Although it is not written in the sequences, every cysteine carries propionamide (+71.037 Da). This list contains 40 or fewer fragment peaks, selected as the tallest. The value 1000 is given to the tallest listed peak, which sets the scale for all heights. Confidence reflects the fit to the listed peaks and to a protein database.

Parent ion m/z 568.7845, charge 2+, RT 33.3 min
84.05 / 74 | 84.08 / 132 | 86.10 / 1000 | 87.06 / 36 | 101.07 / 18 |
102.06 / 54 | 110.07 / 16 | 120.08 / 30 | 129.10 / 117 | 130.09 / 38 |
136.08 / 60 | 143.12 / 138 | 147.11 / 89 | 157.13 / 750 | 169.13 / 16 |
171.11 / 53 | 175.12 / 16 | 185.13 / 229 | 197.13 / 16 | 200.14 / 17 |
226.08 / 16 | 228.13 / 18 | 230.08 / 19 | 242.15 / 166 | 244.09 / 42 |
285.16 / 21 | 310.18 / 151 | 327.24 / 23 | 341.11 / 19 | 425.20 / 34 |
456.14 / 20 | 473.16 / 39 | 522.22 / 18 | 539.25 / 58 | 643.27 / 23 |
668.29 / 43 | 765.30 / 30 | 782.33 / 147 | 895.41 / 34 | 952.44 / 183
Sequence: ALGLNENDYK 99%
Calculated mass: 1135.5510 Da; Error: +3.1 ppm; Bonds covered: 8 of 9; From protein: Unconventional myosin-VI (MYO6, Q9UM54); Taxon: Homo sapiens; Precursor neutral mass: 1135.554 Da; Order not fixed by the main ion series: A1-L2
Annotated peaks:
84.05 imm. E-H2O
84.08 imm. K-NH3
86.10 imm. L/I
87.06 imm. N
102.06 imm. E
129.10 y1-H2O
130.09 y1-NH3
136.08 imm. Y
143.12 int(LG-CO)
147.11 y1
157.13 a2
171.11 int(LG)
185.13 b2
200.14 int(LN-CO)
226.08 int(NE-H2O)
228.13 int(LN)
230.08 int(ND)
242.15 b3
244.09 int(NE)
285.16 int(GLN)
310.18 y2
425.20 y3
473.16 int(NEND)
522.22 y4-NH3
539.25 y4
668.29 y5
765.30 y6-NH3
782.33 y6
895.41 y7
952.44 y8

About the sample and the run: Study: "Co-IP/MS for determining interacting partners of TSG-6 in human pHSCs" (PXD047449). The sample is from Homo sapiens. Recorded for this sample: material: primary hepatic stellate cells; treatment: recombinant His-tagged TSG-6; time: 2 h; extract: anti-His tag co-immunoprecipitation. Enzyme used for proteolysis: trypsin. Recorded with HCD fragmentation (instrument: Orbitrap Fusion).